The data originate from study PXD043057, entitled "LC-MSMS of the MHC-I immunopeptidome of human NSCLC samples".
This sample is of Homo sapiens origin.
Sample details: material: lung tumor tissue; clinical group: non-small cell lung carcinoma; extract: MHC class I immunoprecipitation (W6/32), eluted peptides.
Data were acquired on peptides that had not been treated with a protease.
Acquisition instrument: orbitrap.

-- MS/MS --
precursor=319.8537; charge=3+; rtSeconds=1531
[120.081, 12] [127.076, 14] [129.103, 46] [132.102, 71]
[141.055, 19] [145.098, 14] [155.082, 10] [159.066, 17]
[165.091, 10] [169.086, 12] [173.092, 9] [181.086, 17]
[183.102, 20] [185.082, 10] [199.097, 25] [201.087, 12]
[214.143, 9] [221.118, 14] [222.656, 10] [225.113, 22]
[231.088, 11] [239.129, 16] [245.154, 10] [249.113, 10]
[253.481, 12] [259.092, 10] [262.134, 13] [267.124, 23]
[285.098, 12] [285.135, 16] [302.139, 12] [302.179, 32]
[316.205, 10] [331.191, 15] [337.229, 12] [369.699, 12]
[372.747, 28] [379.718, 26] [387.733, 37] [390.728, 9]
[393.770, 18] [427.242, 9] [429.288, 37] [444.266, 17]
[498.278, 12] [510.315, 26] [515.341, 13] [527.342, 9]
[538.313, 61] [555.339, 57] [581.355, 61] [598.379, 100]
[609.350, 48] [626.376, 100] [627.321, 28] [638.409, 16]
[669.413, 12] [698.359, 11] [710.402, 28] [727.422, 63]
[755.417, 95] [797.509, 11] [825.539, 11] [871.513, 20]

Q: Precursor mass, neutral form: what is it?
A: 956.539 Da, found by subtracting 1.00728 from the m/z and multiplying the difference by 3.

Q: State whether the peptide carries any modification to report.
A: The answer is no.

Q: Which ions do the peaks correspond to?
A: [(132.10, "y1"), (214.14, "b4 2+"), (369.70, "b7-NH3 2+"), (379.72, "y7 2+"), (427.24, "int(ARAQ)"), (527.34, "a5"), (538.31, "b5-NH3"), (555.34, "b5"), (598.38, "a6"), (609.35, "b6-NH3"), (626.38, "b6"), (727.42, "a7"), (755.42, "b7")]

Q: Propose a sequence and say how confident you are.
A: KARAQAEAL
Estimated probability: 0.99

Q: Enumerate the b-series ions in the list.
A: b4, b5, b6 and b7.

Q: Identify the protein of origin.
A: Chromobox protein homolog 6 (CBX6, O95503), residues 82 to 90.